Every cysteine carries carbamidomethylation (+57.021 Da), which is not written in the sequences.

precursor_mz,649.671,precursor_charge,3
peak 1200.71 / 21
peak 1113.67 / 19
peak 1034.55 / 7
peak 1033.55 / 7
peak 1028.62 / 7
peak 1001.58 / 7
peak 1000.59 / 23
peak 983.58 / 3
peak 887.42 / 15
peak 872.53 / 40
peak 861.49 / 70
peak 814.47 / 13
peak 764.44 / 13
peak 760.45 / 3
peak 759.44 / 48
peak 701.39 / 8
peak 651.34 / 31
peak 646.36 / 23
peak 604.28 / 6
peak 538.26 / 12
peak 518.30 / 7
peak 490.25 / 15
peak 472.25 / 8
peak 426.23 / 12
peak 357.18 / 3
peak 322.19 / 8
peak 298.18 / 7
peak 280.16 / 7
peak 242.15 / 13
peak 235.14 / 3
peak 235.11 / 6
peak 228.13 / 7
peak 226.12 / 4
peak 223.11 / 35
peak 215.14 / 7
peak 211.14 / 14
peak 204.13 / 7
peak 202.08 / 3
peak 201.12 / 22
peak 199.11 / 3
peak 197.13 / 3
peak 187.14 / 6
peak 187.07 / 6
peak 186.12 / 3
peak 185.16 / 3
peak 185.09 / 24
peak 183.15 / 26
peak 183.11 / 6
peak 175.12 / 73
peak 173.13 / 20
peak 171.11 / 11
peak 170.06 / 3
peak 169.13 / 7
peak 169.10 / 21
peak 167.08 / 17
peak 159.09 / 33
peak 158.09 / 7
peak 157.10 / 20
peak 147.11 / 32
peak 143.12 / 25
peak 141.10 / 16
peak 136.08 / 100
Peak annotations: 175.12 (y1 +R), 322.19 (y2 +F), 226.12 (y3^2 +E), 538.26 (y4 +S), 651.34 (y5 +L), 764.44 (y6 +L), 861.49 (y7 +P), 887.42 (b8), 158.09 (y1-NH3)
Putative IDs:
1) KIQAMAEDAQPLLSEFR	secure
Modifications: none
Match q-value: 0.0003
Probably co-isolated: PSLQLLQLTER (2+), giving 185.09 (b2), 298.18 (b3), 426.23 (b4), 646.36 (y5), 759.44 (y6), 872.53 (y7), 1000.59 (y8), 1113.67 (y9)

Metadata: The analysed material came from Arabidopsis thaliana. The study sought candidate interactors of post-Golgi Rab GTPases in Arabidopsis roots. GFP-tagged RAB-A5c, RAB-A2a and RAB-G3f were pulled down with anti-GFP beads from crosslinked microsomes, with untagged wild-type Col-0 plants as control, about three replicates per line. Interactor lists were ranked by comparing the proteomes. Recorded for this sample: strain: Col-0; material: roots; treatment: naphthyl acetic acid; dose: 5 µM; time: 3 days after treatment (17 days growth); medium: 0.3x Murashige and Skoog, 1% sucrose, liquid; extract: anti-GFP co-immunoprecipitation of crosslinked microsomes. Cleaved with trypsin. The mass spectrometer was Q Exactive.